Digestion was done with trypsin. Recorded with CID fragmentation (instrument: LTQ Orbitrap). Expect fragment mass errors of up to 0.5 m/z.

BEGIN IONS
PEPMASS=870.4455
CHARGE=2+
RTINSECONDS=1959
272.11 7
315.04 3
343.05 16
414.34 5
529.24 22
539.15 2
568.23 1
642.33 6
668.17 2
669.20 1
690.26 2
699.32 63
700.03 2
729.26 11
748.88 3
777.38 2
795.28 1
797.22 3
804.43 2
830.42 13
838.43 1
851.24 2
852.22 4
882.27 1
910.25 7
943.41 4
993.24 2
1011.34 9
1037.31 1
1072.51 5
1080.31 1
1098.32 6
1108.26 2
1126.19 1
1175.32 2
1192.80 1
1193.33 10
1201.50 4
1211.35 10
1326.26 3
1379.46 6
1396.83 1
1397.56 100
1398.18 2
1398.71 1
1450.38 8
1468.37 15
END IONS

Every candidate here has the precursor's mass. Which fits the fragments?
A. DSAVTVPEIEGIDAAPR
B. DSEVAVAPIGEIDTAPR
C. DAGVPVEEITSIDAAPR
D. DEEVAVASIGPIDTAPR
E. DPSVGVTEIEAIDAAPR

The peptide is DAGVPVEEITSIDAAPR (C). b and y ions matched to peaks: 11 for A, 5 for B, 23 for C, 5 for D and 10 for E.

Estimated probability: 99%
Assignments:
m/z 1397.56: y(13)
m/z 699.32: y(13)^2
m/z 529.24: y(5)
m/z 343.05: b(4) or y(3)
m/z 1468.37: b(15)
m/z 830.42: y(8)
m/z 729.26: y(7)
m/z 1211.35: b(12)
m/z 1193.33: b(12)-H2O
m/z 1011.34: b(10)
m/z 910.25: b(9)
m/z 272.11: y(2)
m/z 642.33: y(6)
m/z 1098.32: b(11)
m/z 1072.51: y(10)
m/z 414.34: y(4)
m/z 1201.50: y(11)
m/z 943.41: y(9)
m/z 797.22: b(8)
m/z 315.04: a(4)
m/z 748.88: y(14)^2
m/z 777.38: y(15)^2